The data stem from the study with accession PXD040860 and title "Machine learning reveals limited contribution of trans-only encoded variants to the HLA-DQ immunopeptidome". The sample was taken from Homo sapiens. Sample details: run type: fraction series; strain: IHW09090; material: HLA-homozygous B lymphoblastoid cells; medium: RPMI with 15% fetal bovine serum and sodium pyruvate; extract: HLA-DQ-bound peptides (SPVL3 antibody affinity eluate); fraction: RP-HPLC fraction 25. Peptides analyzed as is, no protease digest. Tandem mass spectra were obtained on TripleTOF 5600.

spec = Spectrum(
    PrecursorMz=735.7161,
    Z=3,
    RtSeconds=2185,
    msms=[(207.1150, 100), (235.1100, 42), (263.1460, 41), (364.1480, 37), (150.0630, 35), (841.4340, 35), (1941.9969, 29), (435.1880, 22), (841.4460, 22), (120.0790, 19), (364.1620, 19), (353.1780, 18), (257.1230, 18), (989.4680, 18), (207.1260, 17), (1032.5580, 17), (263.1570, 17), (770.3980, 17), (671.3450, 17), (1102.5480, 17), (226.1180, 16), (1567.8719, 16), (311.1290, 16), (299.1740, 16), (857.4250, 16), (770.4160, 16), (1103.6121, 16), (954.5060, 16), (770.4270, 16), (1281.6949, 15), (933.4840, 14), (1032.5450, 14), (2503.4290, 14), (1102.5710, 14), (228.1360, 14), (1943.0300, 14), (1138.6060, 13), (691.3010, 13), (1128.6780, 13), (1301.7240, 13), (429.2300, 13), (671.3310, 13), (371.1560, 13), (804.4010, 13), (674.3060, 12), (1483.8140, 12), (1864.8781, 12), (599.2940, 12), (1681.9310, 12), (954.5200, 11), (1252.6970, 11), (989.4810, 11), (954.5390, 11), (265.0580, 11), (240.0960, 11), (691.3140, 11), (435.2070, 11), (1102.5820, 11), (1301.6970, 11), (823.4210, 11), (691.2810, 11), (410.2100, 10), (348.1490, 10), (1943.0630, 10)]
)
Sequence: SFEAQGALANIAVDKANLEIM
Confidence: 99%
Also possible: -
Formula: C96H157N25O32S
Precursor error: +5.3 ppm
Explained intensity: 44%
Protein: HLA class II histocompatibility antigen, DR alpha chain (HLA-DRA, P01903)
Neutral mass: 2204.126 Da
Residues the ladder does not order: S1-F2, Q5-A7, A9-N10, D14-E19
Peak annotations:
| m/z | ion |
|---|---|
| 120.0790 | imm(F) |
| 150.0630 | y1 |
| 207.1150 | a2 |
| 235.1100 | b2 |
| 257.1230 | int. AQG |
| 263.1460 | y2 |
| 299.1740 | int. LAN |
| 364.1480 | b3 |
| 435.1880 | b4 |
| 674.3060 | b7-NH3 |
| 691.3010 | b7 |
| 804.4010 | b8 |
| 857.4250 | b9-H2O |
| 933.4840 | y8 |
| 989.4680 | b10 |
| 1032.5450 | y9 |
| 1102.5480 | b11 |
| 1103.6121 | y10 |
| 1567.8719 | y15-H2O |
| 1943.0300 | b19 |